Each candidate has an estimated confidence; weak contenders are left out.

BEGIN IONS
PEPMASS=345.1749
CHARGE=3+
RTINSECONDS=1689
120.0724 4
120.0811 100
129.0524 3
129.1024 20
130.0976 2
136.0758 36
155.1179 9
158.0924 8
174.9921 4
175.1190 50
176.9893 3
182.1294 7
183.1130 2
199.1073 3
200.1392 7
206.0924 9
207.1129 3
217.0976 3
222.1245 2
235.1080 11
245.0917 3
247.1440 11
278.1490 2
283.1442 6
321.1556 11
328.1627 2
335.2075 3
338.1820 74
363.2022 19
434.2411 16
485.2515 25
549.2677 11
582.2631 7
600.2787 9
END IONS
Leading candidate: KAYADFYR
Reliability: almost certain, 99%
Modifications: none
Formula: C49H68N12O13
Calculated monoisotopic mass: 1032.5029 Da
Bonds covered: 6 of 7
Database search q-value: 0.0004
From protein: Cytochrome c oxidase subunit 6C (COX6C, P09669)
Protein positions: 47-54
Taxon: Homo sapiens
Order taken from the database: K1-A2
Peak labels:
* 120.0811 = imm(F)
* 338.1820 = y2
* 175.1190 = y1
* 136.0758 = imm(Y)
* 485.2515 = y3
* 363.2022 = b3
* 434.2411 = b4
* 235.1080 = int. AY
* 549.2677 = b5
* 321.1556 = y2-NH3
* 600.2787 = y4
* 158.0924 = y1-NH3
* 582.2631 = y4-H2O
* 200.1392 = b2
* 182.1294 = b2-H2O
* 207.1129 = int. AY-CO
* 335.2075 = a3
* 183.1130 = b2-NH3

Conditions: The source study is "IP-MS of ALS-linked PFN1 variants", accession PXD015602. Sample species: Homo sapiens. Digestion of the proteins employed trypsin. Acquired on Q Exactive with HCD.